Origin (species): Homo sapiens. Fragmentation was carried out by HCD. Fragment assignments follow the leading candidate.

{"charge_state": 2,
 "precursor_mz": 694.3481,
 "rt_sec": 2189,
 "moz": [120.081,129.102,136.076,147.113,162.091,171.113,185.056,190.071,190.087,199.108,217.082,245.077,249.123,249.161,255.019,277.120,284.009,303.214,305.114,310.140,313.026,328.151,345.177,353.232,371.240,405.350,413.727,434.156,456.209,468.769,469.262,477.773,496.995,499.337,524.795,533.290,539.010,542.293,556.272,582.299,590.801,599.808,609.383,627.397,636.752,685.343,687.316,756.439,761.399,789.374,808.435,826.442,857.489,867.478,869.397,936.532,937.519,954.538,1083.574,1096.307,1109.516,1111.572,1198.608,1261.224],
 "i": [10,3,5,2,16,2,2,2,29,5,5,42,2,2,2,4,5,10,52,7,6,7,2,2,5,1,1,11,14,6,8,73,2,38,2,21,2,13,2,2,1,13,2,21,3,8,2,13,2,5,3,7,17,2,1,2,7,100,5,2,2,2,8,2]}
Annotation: 147.113 = y1 +K | 303.214 = y2 +R | 499.337 = y4 +PV | 627.397 = y5 +Q | 756.439 = y6 +E | 857.489 = y7 +T | 954.538 = y8 +P | 477.773 = y8++ | 1083.574 = y9 +E | 542.293 = y9++ | 1198.608 = y10 +D | 599.808 = y10++ | 190.087 = b1 +(+42.01)-F | 305.114 = b2 +D | 434.156 = b3 +E | 129.102 = y1-H2O | 936.532 = y8-H2O | 937.519 = y8-NH3 | 468.769 = y8-H2O++ | 469.262 = y8-NH3++ | 533.290 = y9-H2O++ | 590.801 = y10-H2O++ | 162.091 = a1 | 277.120 = a2 | 685.343 = parent-H2O++ | 171.113 = internal PT-CO | 199.108 = internal PT | 217.082 = internal DE-CO | 245.077 = internal DE | 310.140 = internal EPT-H2O | 328.151 = internal EPT | 353.232 = internal PVR | 456.209 = internal PTEQ | 120.081 = Imm-F
Match: (+42.01)-FDEPTEQPVRK
Assignment confidence: firm, 99%
PTMs: acetylation on the N-terminus
Chemical formula: C61H94N16O21
Calculated mass: 1386.6779 Da
Protein match: Jupiter microtubule associated homolog 1 (JPT1, Q9UK76)
Protein's organism: Homo sapiens
Measured neutral mass: 1386.682 Da